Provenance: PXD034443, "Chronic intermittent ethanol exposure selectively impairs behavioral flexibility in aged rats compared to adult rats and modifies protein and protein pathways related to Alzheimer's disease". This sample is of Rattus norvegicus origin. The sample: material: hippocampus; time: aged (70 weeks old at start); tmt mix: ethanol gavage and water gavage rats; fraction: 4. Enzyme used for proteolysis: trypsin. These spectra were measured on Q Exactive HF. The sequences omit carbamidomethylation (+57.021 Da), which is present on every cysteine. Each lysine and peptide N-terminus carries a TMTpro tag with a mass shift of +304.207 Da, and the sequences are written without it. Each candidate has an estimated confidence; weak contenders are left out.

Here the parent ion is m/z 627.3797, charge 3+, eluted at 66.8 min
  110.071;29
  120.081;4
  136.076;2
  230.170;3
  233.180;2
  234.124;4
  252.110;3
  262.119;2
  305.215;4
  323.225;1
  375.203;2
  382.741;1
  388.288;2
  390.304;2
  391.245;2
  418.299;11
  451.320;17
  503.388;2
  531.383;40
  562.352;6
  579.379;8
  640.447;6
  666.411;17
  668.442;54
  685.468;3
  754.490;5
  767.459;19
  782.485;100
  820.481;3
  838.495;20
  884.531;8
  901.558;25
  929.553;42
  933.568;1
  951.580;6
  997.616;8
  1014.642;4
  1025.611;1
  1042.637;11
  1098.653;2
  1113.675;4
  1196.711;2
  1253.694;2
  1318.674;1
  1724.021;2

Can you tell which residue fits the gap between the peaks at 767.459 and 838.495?
The spacing of 71.036 matches alanine (A), whose residue mass is 71.037.

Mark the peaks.
- 110.07: H immonium
- 120.08: F immonium
- 234.12: NF-CO internal
- 252.11: HN internal
- 262.12: NF internal
- 305.22: intact tag
- 375.20: NFL internal
- 382.74: b4-H2O 2+
- 390.30: a1
- 418.30: b1
- 451.32: y1
- 503.39: a2
- 531.38: b2
- 562.35: y2-NH3
- 579.38: y2
- 640.45: a3
- 666.41: y3
- 668.44: b3
- 754.49: a4
- 767.46: y4
- 782.49: b4
- 820.48: y5-H2O
- 838.50: y5
- 901.56: a5
- 929.55: b5
- 933.57: y6-H2O
- 951.58: y6
- 1014.64: a6
- 1025.61: b6-NH3
- 1042.64: b6
- 1098.65: y7
- 1113.68: b7
- 1196.71: b8-H2O

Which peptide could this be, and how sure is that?
LLHNFLATSQK [99%]

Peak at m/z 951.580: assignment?
The identity of the m/z 951.580 peak is y6: the last 6 residues (LATSQK), charge 1+.

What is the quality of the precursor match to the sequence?
m/z (calc) = 627.3798; error = -0.2 ppm.